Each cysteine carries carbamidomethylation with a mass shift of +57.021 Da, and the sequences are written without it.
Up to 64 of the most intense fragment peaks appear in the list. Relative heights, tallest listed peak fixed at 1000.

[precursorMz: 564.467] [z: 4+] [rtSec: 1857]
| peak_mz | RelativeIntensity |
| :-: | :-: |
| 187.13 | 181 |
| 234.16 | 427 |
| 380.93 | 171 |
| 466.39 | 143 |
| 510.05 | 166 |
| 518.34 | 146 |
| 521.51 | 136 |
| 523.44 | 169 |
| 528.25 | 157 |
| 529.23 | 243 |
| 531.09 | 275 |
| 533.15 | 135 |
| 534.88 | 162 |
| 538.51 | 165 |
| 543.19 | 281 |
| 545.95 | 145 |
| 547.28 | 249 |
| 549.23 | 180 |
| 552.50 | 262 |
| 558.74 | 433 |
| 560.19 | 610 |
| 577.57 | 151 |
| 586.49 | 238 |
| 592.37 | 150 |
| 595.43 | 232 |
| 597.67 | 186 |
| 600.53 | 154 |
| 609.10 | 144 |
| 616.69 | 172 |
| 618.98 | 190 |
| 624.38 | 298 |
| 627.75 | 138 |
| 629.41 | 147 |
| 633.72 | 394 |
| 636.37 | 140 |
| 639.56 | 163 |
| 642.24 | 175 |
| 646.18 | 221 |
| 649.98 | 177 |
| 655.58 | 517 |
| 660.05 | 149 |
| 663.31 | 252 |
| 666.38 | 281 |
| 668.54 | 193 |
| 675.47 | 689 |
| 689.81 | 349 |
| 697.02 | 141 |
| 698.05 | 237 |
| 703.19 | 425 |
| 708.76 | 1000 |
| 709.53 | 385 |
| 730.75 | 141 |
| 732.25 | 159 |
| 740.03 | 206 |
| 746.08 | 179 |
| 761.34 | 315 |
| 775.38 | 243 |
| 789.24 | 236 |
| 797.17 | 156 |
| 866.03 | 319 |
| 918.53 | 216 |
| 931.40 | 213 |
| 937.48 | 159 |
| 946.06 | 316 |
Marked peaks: 234.16 = y2 +SK, 624.38 = y5 +DCD, 761.34 = y6 +H, 931.40 = y8 +GI, 466.39 = y8(2+), 531.09 = y9(2+) +E, 595.43 = y10(2+) +E, 675.47 = y11(2+) +C, 740.03 = y12(2+) +E, 797.17 = y13(2+) +N, 918.53 = y15(2+) +DQ, 655.58 = y16(3+) +K, 708.76 = y17(3+) +C, 663.31 = b5, 560.19 = precursor-H2O(4+)
Putative IDs: {"MCKDQNECEEGIHDCDSK": 0.99}
Modified residues: only the fixed ones
Calculated mass: 2253.8395 Da
Matched intensity: 35%
Bonds covered: 12 of 17
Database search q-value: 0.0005
Protein: Fibrillin-1 isoform X1 (FBN1, A0ABM5EYF8)
Position in protein: 2293-2310
Organism: Pogona vitticeps
Measured neutral mass: 2253.839 Da

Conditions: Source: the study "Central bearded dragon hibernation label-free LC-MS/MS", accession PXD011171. Sample species: Pogona vitticeps. The enzyme used for digestion was trypsin. Which instrument? Orbitrap Fusion Lumos. Expect fragment mass errors of up to 0.5 m/z.